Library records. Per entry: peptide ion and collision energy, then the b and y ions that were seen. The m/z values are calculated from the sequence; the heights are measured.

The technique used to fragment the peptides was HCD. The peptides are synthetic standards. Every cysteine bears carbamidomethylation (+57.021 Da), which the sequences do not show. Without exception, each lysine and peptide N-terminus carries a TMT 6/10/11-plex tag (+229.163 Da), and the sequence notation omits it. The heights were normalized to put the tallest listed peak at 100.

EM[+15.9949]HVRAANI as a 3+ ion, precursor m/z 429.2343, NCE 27
132.102 [11%](y1) 246.145 [2%](y2) 322.157 [5%](b3(2+)) 359.213 [4%](b1) 371.691 [1%](b4(2+)) 449.742 [2%](b5(2+))
464.245 [1%](y8(2+)) 485.261 [2%](b6(2+)) 506.248 [2%](b2) 520.779 [16%](b7(2+)) 544.320 [6%](y5) 577.801 [100%](b8(2+))
643.389 [4%](y6)

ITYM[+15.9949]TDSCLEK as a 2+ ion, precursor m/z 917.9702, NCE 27
343.254 [100%](b1) 376.276 [77%](y1) 444.302 [42%](b2) 505.318 [25%](y2) 607.365 [29%](b3) 618.402 [11%](y3)
754.401 [15%](b4) 778.433 [10%](y4) 855.448 [9%](b5) 865.465 [100%](y5) 970.475 [43%](b6) 980.492 [19%](y6)
1057.507 [4%](b7) 1081.540 [21%](y7) 1330.622 [4%](b9) 1391.638 [8%](y9) 1492.686 [22%](y10)

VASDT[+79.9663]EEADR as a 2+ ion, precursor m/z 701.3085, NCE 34
175.119 [100%](y1) 329.239 [43%](b1) 361.183 [36%](y3) 400.276 [18%](b2) 487.308 [10%](b3) 490.226 [30%](y4)
602.335 [46%](b4) 619.268 [29%](y5)

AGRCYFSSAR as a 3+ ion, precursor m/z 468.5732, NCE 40
120.081 [36%](imm F) 175.119 [100%](y1) 246.156 [7%](y2) 257.669 [15%](b3(2+)) 301.207 [10%](b1) 333.188 [10%](y3)
337.684 [8%](b4(2+)) 358.229 [7%](b2) 419.216 [8%](b5(2+)) 420.220 [35%](y4) 492.750 [6%](b6(2+)) 536.266 [7%](b7(2+))
552.256 [3%](y9(2+)) 567.289 [32%](y5) 579.782 [15%](b8(2+)) 730.352 [14%](y6) 890.383 [8%](y7)

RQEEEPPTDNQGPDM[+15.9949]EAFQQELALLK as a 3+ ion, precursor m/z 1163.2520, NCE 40
376.276 [88%](y1) 386.271 [17%](b1) 386.711 [4%](b4(2+)) 451.232 [10%](b5(2+)) 489.360 [65%](y2) 499.759 [23%](b6(2+))
548.285 [4%](b7(2+)) 602.444 [52%](y3) 643.372 [19%](b3) 656.323 [34%](b9(2+)) 673.481 [57%](y4) 713.344 [9%](b10(2+))
772.415 [37%](b4) 777.373 [13%](b11(2+)) 786.565 [37%](y5) 805.884 [6%](b12(2+)) 901.458 [100%](b5) 911.924 [26%](b14(2+))
915.608 [28%](y6) 998.510 [10%](b6) 1043.666 [16%](y7) 1171.725 [12%](y8) 1311.638 [35%](b9) 1318.793 [5%](y9)
1389.830 [5%](y10) 1425.681 [9%](b10)

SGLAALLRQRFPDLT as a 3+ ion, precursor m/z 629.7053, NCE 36
120.066 [12%](y1) 233.150 [6%](y2) 317.202 [3%](b1) 445.229 [9%](y4) 487.308 [12%](b3) 506.329 [15%](b8(2+))
558.345 [39%](b4) 570.359 [6%](b9(2+)) 592.298 [3%](y5) 629.382 [100%](b5) 648.409 [6%](b10(2+)) 742.466 [21%](b6)
748.399 [3%](y6) 785.957 [6%](y14(2+))

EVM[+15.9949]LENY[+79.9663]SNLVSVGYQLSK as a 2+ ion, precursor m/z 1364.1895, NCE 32
359.213 [42%](b1) 376.276 [57%](y1) 458.281 [56%](b2) 463.308 [49%](y2) 576.392 [38%](y3) 605.317 [23%](b3)
704.450 [28%](y4) 718.401 [18%](b4) 847.443 [23%](b5) 867.514 [17%](y5) 924.535 [100%](y6) 961.486 [12%](b6)
1023.604 [28%](y7) 1110.636 [93%](y8) 1209.704 [17%](y9) 1322.788 [16%](y10) 1436.831 [9%](y11) 1518.675 [17%](b10)
1523.863 [10%](y12) 1617.743 [21%](b11)

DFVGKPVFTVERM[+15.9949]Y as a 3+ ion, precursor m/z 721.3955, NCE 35
182.081 [5%](y1) 329.117 [5%](y2) 345.197 [40%](b1) 485.218 [6%](y3) 492.266 [18%](b2) 503.310 [100%](b5(2+))
551.837 [5%](b6(2+)) 591.334 [16%](b3) 601.371 [38%](b7(2+)) 648.355 [7%](b4) 674.905 [27%](b8(2+)) 725.429 [32%](b9(2+))
774.963 [16%](b10(2+)) 786.426 [2%](y11(2+)) 814.376 [2%](y6) 835.961 [1%](y12(2+)) 839.484 [24%](b11(2+)) 909.495 [9%](y13(2+))
961.445 [3%](y7) 1005.613 [3%](b5) 1157.566 [5%](y9)

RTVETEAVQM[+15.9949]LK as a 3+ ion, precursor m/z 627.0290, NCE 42
193.639 [1%](b1(2+)) 244.163 [3%](b2(2+)) 293.697 [2%](b3(2+)) 358.219 [13%](b4(2+)) 376.276 [67%](y1) 386.271 [4%](b1)
408.742 [9%](b5(2+)) 473.264 [100%](b6(2+)) 489.360 [55%](y2) 508.782 [77%](b7(2+)) 558.317 [21%](b8(2+)) 586.387 [2%](b3)
622.346 [17%](b9(2+)) 636.395 [10%](y3) 715.430 [7%](b4) 764.454 [6%](y4) 816.478 [3%](b5) 863.522 [1%](y5)
945.520 [31%](b6) 1016.557 [24%](b7) 1115.626 [8%](b8) 1243.684 [2%](b9)

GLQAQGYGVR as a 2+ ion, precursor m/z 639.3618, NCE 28
175.119 [100%](y1) 400.276 [46%](b2) 528.334 [36%](b3) 599.371 [41%](b4) 727.430 [47%](b5) 750.389 [39%](y7)
784.451 [36%](b6) 878.448 [51%](y8) 947.515 [39%](b7) 1004.536 [59%](b8) 1103.605 [55%](b9)

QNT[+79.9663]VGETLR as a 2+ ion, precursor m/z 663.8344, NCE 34
175.119 [98%](y1) 288.203 [13%](y2) 358.229 [60%](b1) 389.251 [57%](y3) 472.272 [39%](b2) 518.293 [10%](y4)
575.315 [53%](y5) 674.383 [100%](y6) 809.376 [5%](b5) 938.418 [11%](b6)

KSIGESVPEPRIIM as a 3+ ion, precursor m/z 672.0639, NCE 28
580.358 [60%](b7(2+)) 629.380 [60%](y5) 693.406 [100%](b9(2+)) 855.476 [20%](y7)

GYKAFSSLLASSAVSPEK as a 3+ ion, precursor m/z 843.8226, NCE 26
301.689 [11%](y3(2+)) 345.205 [6%](y4(2+)) 376.276 [14%](y1) 505.318 [3%](y2) 513.313 [6%](b5(2+)) 556.829 [6%](b6(2+))
600.345 [14%](b7(2+)) 602.371 [100%](y3) 656.887 [47%](b8(2+)) 689.403 [100%](y4) 713.429 [75%](b9(2+)) 748.948 [83%](b10(2+))
788.472 [47%](y5) 792.464 [50%](b11(2+)) 835.980 [36%](b12(2+)) 859.509 [19%](y6) 871.498 [56%](b13(2+)) 921.032 [67%](b14(2+))
946.541 [14%](y7) 964.548 [50%](b15(2+)) 1033.573 [17%](y8) 1104.610 [11%](y9) 1217.694 [3%](y10)

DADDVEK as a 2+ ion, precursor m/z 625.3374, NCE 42
345.197 [41%](b1) 376.276 [49%](y1) 416.234 [17%](b2) 505.318 [20%](y2) 531.261 [59%](b3) 604.387 [44%](y3)
646.288 [100%](b4) 719.414 [20%](y4) 745.357 [15%](b5) 874.399 [22%](b6) 905.478 [16%](y6)